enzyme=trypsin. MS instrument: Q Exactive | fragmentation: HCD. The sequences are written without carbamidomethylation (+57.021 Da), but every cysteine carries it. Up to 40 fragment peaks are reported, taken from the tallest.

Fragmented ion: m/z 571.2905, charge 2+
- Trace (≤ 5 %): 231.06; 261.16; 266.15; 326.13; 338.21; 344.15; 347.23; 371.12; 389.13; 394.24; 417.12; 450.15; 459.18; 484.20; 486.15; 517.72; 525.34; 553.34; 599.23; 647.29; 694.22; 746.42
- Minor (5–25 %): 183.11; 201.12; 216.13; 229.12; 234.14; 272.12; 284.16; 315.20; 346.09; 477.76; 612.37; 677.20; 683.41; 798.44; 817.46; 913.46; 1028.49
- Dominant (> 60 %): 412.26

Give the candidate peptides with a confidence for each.
IDDDASIPPAK (confidence 99%)

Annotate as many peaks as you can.
mz,ion
315.20,y3
412.26,y4
525.34,y5
612.37,y6
683.41,y7
798.44,y8
913.46,y9
1028.49,y10
229.12,b2
344.15,b3
459.18,b4
394.24,y4-H2O
599.23,b6-H2O
201.12,a2
231.06,internal-DD
266.15,internal-PPA
346.09,internal-DDD
389.13,internal-DDAS
417.12,internal-DDDA

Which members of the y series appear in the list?
y3, y4, y5, y6, y7, y8, y9 and y10.

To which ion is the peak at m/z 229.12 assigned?
m/z: 229.12 | Ion: b2 | Description: the first 2 residues (ID), charge 1+